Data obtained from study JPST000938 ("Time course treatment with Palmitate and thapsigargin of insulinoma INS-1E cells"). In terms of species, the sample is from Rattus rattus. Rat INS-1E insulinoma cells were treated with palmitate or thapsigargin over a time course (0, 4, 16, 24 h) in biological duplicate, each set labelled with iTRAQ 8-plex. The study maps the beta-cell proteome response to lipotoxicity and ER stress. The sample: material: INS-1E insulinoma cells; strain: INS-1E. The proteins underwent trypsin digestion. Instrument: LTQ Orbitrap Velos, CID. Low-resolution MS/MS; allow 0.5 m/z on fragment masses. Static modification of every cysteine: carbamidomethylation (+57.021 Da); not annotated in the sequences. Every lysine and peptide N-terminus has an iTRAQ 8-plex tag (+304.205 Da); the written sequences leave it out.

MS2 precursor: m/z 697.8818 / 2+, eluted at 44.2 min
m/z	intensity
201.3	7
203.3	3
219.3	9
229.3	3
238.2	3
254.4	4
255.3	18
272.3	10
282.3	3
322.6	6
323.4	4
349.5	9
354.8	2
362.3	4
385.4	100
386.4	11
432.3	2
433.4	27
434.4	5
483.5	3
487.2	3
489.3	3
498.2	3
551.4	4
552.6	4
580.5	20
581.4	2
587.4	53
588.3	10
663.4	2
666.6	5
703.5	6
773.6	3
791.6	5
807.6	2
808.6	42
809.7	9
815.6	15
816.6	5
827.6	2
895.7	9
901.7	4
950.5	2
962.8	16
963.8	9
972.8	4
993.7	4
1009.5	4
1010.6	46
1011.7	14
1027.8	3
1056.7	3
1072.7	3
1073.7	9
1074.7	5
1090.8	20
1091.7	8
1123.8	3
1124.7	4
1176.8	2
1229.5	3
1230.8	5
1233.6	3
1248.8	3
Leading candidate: QFLDSDIPR, high, 99%
PTMs: only the fixed ones | Formula: C55[13C]7H99N16[15N]O19 | Mass error: -1.3 ppm | Matched intensity: 71% | Cleavages seen: 6 of 8 | Observed mass: 1393.749 Da
Ion assignments:
201.3	7	unassigned
203.3	3	unassigned
219.3	9	unassigned
229.3	3	unassigned
238.2	3	unassigned
254.4	4	y2-H2O
255.3	18	y2-NH3
272.3	10	y2
282.3	3	unassigned
322.6	6	unassigned
323.4	4	unassigned
349.5	9	unassigned
354.8	2	unassigned
362.3	4	unassigned
385.4	100	y3
386.4	11	y3+i
432.3	2	unassigned
433.4	27	b1
434.4	5	b1+i
483.5	3	unassigned
487.2	3	unassigned
489.3	3	unassigned
498.2	3	unassigned
551.4	4	unassigned
552.6	4	a2
580.5	20	b2
581.4	2	b2+i
587.4	53	y5
588.3	10	y5+i
663.4	2	unassigned
666.6	5	unassigned
703.5	6	unassigned
773.6	3	unassigned
791.6	5	b4-NH3
807.6	2	unassigned
808.6	42	b4
809.7	9	b4+i
815.6	15	y7
816.6	5	y7+i
827.6	2	unassigned
895.7	9	b5
901.7	4	unassigned
950.5	2	unassigned
962.8	16	y8
963.8	9	y8+i
972.8	4	unassigned
993.7	4	unassigned
1009.5	4	unassigned
1010.6	46	b6
1011.7	14	b6+i
1027.8	3	unassigned
1056.7	3	unassigned
1072.7	3	unassigned
1073.7	9	unassigned
1074.7	5	unassigned
1090.8	20	unassigned
1091.7	8	unassigned
1123.8	3	b7
1124.7	4	unassigned
1176.8	2	unassigned
1229.5	3	unassigned
1230.8	5	unassigned
1233.6	3	unassigned
1248.8	3	unassigned